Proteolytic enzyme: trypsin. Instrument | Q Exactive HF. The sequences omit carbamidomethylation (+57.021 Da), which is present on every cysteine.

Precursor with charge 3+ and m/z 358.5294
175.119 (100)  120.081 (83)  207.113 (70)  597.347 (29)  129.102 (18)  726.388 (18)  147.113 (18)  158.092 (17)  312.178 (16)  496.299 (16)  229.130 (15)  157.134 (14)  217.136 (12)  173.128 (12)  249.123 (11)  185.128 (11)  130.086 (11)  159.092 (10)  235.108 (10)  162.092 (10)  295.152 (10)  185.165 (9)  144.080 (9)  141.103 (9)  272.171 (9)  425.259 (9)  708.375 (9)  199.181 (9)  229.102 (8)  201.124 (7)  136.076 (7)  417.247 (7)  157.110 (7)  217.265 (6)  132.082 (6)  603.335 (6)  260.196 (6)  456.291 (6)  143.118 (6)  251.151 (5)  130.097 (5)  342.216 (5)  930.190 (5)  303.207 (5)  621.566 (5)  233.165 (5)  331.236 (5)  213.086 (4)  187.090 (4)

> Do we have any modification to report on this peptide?
No, there is none to report.

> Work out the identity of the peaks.
120.08: Imm-F
157.11: y1-H2O
157.13: AI-CO internal
158.09: y1-NH3
173.13: a2
175.12: y1
185.13: AI internal
201.12: b2
207.11: SF-CO internal
235.11: SF internal
251.15: IH internal
295.15: y2-NH3
312.18: y2
425.26: y3
496.30: y4
597.35: y5
708.38: y6-H2O
726.39: y6

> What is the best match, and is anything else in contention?
LSFETAIHR
ID confidence: 99%

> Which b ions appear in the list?
b2.

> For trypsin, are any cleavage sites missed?
Missed sites: 0.